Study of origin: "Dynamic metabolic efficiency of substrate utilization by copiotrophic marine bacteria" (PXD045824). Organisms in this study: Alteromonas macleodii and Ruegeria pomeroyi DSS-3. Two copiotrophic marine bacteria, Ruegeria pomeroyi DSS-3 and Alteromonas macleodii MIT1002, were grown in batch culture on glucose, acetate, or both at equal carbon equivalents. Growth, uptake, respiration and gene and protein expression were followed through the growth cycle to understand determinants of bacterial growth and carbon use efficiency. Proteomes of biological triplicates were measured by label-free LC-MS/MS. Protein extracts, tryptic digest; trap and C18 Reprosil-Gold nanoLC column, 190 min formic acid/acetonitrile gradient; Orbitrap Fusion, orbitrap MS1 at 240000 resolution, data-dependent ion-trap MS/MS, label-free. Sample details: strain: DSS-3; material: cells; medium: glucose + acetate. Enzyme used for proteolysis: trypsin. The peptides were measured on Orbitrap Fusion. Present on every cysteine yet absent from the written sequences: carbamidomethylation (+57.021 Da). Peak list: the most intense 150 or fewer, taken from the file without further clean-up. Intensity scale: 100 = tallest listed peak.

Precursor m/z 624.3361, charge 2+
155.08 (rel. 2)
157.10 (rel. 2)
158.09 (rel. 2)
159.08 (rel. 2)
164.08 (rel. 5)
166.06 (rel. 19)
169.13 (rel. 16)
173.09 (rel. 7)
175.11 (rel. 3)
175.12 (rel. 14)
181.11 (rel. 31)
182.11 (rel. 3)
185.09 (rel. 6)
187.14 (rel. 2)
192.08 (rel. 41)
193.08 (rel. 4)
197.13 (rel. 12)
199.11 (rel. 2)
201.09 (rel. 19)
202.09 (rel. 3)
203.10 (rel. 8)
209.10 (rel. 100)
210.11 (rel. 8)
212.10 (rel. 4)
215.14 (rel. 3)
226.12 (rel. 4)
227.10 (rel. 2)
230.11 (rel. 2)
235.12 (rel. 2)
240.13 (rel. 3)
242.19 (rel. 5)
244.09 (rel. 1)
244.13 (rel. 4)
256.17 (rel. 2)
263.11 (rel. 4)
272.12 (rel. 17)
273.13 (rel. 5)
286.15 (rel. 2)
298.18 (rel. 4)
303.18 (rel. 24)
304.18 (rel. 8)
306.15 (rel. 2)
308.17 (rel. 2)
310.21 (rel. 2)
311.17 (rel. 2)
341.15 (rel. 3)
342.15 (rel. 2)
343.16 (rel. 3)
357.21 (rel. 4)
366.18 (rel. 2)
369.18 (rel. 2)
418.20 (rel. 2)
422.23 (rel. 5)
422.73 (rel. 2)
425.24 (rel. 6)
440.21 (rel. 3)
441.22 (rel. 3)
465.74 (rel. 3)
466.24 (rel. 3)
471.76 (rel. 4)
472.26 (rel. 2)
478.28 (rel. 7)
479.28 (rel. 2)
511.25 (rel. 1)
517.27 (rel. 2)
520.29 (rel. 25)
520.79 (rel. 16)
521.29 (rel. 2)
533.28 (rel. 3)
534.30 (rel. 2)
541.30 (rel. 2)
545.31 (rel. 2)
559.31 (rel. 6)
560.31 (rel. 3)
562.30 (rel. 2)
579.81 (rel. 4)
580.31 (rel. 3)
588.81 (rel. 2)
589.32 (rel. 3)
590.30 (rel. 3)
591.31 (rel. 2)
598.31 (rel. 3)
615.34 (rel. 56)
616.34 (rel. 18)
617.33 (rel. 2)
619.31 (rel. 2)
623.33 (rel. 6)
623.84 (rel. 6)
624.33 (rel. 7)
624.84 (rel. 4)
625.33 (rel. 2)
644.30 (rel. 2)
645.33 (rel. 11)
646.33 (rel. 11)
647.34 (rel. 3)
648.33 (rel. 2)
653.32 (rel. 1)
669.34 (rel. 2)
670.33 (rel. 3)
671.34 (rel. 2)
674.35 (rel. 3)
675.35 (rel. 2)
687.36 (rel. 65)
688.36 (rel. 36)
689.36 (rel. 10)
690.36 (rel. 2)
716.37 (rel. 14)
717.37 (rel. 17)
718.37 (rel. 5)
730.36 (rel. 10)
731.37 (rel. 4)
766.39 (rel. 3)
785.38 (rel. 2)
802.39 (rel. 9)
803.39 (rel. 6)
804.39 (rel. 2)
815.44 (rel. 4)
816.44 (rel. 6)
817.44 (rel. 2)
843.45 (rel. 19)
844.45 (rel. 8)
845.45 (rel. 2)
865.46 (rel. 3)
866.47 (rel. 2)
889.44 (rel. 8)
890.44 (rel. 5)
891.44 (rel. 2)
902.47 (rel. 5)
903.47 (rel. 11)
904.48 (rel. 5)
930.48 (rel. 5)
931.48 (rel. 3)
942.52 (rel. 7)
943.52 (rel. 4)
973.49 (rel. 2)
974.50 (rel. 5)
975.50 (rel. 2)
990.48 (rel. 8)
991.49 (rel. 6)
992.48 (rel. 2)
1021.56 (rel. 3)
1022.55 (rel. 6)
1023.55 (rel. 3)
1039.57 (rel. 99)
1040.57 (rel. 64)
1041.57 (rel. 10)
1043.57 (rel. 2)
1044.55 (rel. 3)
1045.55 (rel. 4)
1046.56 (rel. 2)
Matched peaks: {"175.12": "y1+", "478.28": "y4+", "615.34": "y5+", "308.17": "y5++", "730.36": "y6+", "843.45": "y7+", "422.23": "y7++", "942.52": "y8+", "471.76": "y8++", "1039.57": "y9+", "520.29": "y9++", "588.81": "y10++", "209.10": "b2+", "306.15": "b3+", "158.09": "y1-NH3+", "598.31": "y5-NH3+", "1021.56": "y9-H2O+", "1022.55": "y9-NH3+", "579.81": "y10-H2O++", "181.11": "a2+", "624.33": "p++", "169.13": "internal-PV-CO", "197.13": "internal-PV", "235.12": "internal-HP", "310.21": "internal-PVL", "366.18": "internal-LDH", "425.24": "internal-PVLD", "562.30": "internal-PVLDH", "182.11": "a2+ M+1", "210.11": "b2+ M+1", "422.73": "y7++ M+1", "472.26": "y8++ M+1", "479.28": "y4+ M+1", "520.79": "y9++ M+1", "521.29": "y9++ M+2", "580.31": "y10-H2O++ M+1", "616.34": "y5+ M+1", "624.84": "p++ M+1", "731.37": "y6+ M+1", "844.45": "y7+ M+1", "845.45": "y7+ M+2", "943.52": "y8+ M+1", "1023.55": "y9-NH3+ M+1", "1040.57": "y9+ M+1", "1041.57": "y9+ M+2"}
Proposed peptides:
1. AHPVLDHGFVR 99%
Theoretical neutral mass: 1246.6571 Da
Explained intensity: 50%
Bond coverage: 8 of 10
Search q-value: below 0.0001
Precursor neutral mass: 1246.658 Da
Probable second peptide in the scan: AEAASVAGAVDQR, charge 2, m/z 622.81; its peaks: b2+ 201.09, b3+ 272.12, y2+ 303.18, b4+ 343.16, y3+ 418.20, y4+ 517.27, y6+ 645.33, y7+ 716.37, y8+ 815.44, y9+ 902.47, y11+ 1044.55